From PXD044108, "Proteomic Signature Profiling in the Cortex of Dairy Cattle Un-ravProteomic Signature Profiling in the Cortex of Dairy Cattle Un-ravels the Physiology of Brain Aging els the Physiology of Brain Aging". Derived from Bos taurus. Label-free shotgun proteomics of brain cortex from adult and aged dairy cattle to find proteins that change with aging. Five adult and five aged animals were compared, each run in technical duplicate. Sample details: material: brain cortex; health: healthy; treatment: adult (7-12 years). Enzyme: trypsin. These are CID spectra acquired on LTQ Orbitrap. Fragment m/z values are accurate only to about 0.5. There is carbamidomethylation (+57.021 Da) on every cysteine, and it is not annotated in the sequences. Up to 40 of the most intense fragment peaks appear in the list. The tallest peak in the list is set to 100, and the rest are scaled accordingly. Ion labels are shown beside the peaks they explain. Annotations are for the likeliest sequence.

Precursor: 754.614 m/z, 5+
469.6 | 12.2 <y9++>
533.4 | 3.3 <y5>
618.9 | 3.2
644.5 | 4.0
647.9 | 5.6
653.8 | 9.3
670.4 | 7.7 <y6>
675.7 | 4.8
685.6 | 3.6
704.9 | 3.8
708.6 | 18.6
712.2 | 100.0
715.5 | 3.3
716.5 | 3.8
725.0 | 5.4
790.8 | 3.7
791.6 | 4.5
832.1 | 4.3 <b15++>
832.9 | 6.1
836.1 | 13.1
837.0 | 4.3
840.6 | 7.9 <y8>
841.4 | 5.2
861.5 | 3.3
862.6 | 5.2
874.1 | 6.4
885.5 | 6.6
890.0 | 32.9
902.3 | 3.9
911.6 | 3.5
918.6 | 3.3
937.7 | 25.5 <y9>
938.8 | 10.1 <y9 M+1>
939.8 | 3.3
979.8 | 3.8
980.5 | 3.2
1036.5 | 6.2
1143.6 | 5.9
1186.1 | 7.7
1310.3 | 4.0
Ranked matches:
1) VDPVNFKLLSHSLLVTLASHLPSDFTPAVHASLDK (fairly high)
PTMs: none
Formula: C173H274N44O50
Calculated monoisotopic mass: 3768.0250 Da
Intensity explained: 19%
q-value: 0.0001
Order not fixed by the main ion series: V1-V15, T16-T26, A28-V29, A31-K35